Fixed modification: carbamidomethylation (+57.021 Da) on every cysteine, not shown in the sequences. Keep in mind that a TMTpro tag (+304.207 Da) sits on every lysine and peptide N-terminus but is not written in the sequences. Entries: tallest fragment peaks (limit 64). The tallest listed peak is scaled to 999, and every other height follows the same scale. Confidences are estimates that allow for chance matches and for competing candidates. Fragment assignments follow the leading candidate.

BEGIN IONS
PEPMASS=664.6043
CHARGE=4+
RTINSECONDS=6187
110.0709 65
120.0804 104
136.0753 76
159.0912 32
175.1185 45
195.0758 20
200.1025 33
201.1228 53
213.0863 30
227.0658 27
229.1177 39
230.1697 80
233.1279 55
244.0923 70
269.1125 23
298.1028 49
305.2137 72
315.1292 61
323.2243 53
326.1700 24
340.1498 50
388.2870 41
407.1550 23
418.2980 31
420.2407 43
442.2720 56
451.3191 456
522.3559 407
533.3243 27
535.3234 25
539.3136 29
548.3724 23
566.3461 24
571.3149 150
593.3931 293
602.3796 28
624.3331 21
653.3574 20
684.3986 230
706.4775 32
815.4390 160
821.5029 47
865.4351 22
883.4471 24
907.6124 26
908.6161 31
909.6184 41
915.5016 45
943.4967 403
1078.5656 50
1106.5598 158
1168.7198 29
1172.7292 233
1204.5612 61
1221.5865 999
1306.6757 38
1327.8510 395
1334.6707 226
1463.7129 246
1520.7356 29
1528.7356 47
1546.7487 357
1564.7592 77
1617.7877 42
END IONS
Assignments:
H immonium: 110.0709
Y immonium: 136.0753
internal AQ: 200.1025
internal DL-CO: 201.1228
internal DL: 229.1177
internal QD: 244.0923
tag ion: 305.2137
internal AQD: 315.1292
internal QYD: 407.1550
b1: 442.2720
y1: 451.3191
y2: 522.3559
b2: 571.3149
y3: 593.3931
b3: 684.3986
y4: 706.4775
b4: 815.4390
y5: 821.5029
a5: 915.5016
b5: 943.4967
a6: 1078.5656
b6: 1106.5598
b7-NH3: 1204.5612
b7: 1221.5865
a8: 1306.6757
b8: 1334.6707
b9: 1463.7129
b10-H2O: 1546.7487
b10: 1564.7592
b11-H2O: 1617.7877
Matches: {"HELMQYDLETAAQDLAAK": 0.99}
Modified residues: only the fixed ones
Calculated mass: 2654.3871 Da
Backbone bonds with an ion: 15 of 17
Residues the ladder does not order: A11-Q13

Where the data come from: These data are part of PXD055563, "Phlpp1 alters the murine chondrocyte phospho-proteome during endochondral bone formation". The sample originates from Mus musculus. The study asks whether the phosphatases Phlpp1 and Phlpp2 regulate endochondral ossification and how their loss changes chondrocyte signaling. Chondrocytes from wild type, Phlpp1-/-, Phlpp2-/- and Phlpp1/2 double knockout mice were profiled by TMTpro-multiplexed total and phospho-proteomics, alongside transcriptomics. Conditions of this sample: material: chondrocytes; extract: total protein (unenriched); fraction: 12. The digestion used trypsin. Run on Orbitrap Fusion Lumos.